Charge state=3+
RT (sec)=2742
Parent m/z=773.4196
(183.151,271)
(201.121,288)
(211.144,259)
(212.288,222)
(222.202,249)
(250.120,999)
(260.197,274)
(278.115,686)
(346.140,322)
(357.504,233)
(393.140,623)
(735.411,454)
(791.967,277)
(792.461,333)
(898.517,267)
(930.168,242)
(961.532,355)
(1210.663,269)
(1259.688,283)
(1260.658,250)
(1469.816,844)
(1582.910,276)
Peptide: NYDMVILPINALSELKEDIK
Probability correct: 90%
Modified residues: none; Chemical formula: C104H172N24O33S; Calculated monoisotopic mass: 2317.2239 Da; Measured neutral mass: 2317.237 Da; Stretches of unproven order: N1-Y2, M4-I6, P8-I9, N10-L12, S13-D18, I19-K20
Fragment matches: 183.15 is int(LP-28), 211.14 is int(LP), 250.12 is a2, 260.20 is y2, 278.12 is b2, 393.14 is b3, 735.41 is y13^2+, 791.97 is y14^2+, 961.53 is y8, 1259.69 is y11, 1469.82 is y13, 1582.91 is y14

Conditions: The proteins underwent trypsin digestion. Acquired with HCD fragmentation.